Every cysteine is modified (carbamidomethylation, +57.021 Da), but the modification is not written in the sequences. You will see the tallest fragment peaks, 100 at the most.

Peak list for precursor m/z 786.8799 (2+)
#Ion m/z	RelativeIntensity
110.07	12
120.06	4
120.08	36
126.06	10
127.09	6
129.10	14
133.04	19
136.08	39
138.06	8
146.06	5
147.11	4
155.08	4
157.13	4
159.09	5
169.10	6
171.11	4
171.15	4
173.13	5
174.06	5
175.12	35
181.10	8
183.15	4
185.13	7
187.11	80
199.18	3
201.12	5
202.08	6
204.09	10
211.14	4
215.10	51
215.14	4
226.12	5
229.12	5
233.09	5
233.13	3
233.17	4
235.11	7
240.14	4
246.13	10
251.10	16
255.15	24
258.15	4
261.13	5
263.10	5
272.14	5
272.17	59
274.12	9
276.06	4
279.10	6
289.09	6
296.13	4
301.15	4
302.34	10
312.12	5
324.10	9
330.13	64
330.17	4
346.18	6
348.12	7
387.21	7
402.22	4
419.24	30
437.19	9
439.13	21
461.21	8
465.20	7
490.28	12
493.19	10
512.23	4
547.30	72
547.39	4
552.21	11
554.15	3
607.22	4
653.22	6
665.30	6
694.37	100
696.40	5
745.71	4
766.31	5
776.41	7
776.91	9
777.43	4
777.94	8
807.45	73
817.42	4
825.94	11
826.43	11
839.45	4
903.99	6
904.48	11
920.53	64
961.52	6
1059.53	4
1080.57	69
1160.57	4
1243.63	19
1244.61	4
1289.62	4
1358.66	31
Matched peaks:
y6+: 694.37
a2+: 187.11
y7+: 807.45
y5+: 547.30
y9+: 1080.57
y8+: 920.53
b3+: 330.13
y2+: 272.17
b2+: 215.10
imm(Y): 136.08
imm(F): 120.08
y1+: 175.12
y11+: 1358.66
y3+: 419.24
y2-NH3+: 255.15
DYC internal: 439.13
y10+: 1243.63
imm(C(cam)): 133.04
DY-CO internal: 251.10
y4+: 490.28
DYCL internal: 552.21
CL-CO internal: 246.13
b4+: 493.19
CL internal: 274.12
YC internal: 324.10
YCL internal: 437.19
a4+: 465.20
CLL internal: 387.21
DY internal: 279.10
b5+: 653.22
b3-H2O+: 312.12
b6+: 766.31
y3-NH3+: 402.22
Putative peptide: DVDYCLLFGAFPR (confidence 99%)
PTMs: only the fixed ones
Formula: C73H105N17O20S
Monoisotopic mass: 1571.7443 Da
Precursor error: +0.6 ppm
Cleavages seen: 11 of 12
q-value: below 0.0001
Order not shown by the fragments: D1-V2

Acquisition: The origin of the sample is Giardia duodenalis assemblage B. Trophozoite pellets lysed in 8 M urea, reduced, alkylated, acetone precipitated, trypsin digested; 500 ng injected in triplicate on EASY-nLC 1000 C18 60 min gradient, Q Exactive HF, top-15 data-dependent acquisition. Sample conditions: strain: WBC6; material: trophozoites; genotype: wild type (untransfected); medium: modified TYI-S-33. Protein cleavage by trypsin. MS/MS on Q Exactive HF, fragmentation by HCD.